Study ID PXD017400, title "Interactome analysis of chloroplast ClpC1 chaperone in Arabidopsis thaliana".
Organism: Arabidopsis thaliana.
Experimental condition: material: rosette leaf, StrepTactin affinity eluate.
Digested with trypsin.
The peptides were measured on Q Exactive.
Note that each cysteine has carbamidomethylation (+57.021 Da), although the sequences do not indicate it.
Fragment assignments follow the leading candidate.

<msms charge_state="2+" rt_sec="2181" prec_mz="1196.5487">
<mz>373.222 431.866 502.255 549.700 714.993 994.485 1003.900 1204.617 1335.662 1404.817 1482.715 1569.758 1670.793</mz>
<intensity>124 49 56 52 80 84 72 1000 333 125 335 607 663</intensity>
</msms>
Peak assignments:
| m/z | ion |
|---|---|
| 373.222 | y3 +PTR |
| 502.255 | y4 +E |
| 994.485 | y8 |
| 1204.617 | y10 +PL |
| 1335.662 | y11 +M |
| 1482.715 | y12 +F |
| 1569.758 | y13 +S |
| 1670.793 | y14 +T |
Putative IDs: {"ESDWGFTSFMPLSELYEPTR": "very likely"}
Mods: none; Chemical formula: C109H154N24O35S; Mass error: +4.2 ppm; Share of listed intensity explained: 89%; Cleavages seen: 8 of 19; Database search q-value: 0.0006; Order taken from the database: E1-F6, P11-L12, S13-Y16, P18-R20